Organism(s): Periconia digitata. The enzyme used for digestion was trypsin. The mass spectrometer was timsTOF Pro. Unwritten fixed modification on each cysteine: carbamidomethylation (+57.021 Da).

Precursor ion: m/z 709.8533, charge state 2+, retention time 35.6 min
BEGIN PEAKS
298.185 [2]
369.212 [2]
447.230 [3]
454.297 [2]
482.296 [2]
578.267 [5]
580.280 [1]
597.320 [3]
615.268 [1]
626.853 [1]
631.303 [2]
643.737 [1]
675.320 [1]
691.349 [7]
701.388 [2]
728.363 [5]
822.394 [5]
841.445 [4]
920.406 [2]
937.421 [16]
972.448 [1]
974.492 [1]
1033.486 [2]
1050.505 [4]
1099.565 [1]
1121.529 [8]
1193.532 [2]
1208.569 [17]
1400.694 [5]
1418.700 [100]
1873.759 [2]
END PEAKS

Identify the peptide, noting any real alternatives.
PLSAIDMIMSQGR 0.99

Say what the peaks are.
m/z 447.230: y4
m/z 578.267: y5
m/z 691.349: y6
m/z 822.394: y7
m/z 937.421: y8
m/z 1050.505: y9
m/z 1208.569: y11
m/z 369.212: b4
m/z 482.296: b5
m/z 597.320: b6
m/z 728.363: b7
m/z 841.445: b8
m/z 1033.486: y9-NH3
m/z 1418.700: precursor

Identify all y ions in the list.
y4, y5, y6, y7, y8, y9 and y11.

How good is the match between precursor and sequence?
From the calculated m/z, 709.8602, an error of -9.7 ppm follows.